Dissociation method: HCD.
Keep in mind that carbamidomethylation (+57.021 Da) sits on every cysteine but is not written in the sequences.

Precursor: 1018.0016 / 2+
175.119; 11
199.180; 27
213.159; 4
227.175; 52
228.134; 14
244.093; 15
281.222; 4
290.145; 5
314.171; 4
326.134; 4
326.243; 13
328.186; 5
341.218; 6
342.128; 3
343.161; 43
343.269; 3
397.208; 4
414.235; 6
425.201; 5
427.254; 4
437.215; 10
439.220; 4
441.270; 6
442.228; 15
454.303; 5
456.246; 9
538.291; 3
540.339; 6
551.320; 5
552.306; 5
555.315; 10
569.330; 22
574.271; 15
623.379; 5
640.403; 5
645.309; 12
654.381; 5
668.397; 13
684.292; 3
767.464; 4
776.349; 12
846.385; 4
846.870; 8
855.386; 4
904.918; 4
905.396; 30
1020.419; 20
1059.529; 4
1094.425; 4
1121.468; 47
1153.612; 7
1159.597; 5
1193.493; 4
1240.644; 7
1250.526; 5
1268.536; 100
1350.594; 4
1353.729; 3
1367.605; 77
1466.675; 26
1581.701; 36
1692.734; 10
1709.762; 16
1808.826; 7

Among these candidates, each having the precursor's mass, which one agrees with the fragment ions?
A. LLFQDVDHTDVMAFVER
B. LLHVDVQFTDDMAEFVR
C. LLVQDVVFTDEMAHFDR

Choice C, LLVQDVVFTDEMAHFDR.

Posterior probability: 0.99
Peak identities:
ion	m/z
y1	175.12
a2	199.18
internal-LV	213.16
b2	227.18
internal-VQ	228.13
internal-QD	244.09
y2	290.15
internal-DVV	314.17
b3	326.24
internal-LVQ	341.22
internal-VQD	343.16
y3	437.22
internal-VQDV	442.23
b4	454.30
internal-LVQD	456.25
b5-H2O	551.32
b5-NH3	552.31
b5	569.33
y4	574.27
a6	640.40
y5	645.31
b6	668.40
b7	767.46
y6	776.35
y14-H2O^2	846.39
y14-NH3^2	846.87
y14^2	855.39
y15^2	904.92
y7	905.40
y8	1020.42
y9	1121.47
y10-H2O	1250.53
y10	1268.54
y11	1367.61
y12	1466.68
y13	1581.70
y14-NH3	1692.73
y14	1709.76
y15	1808.83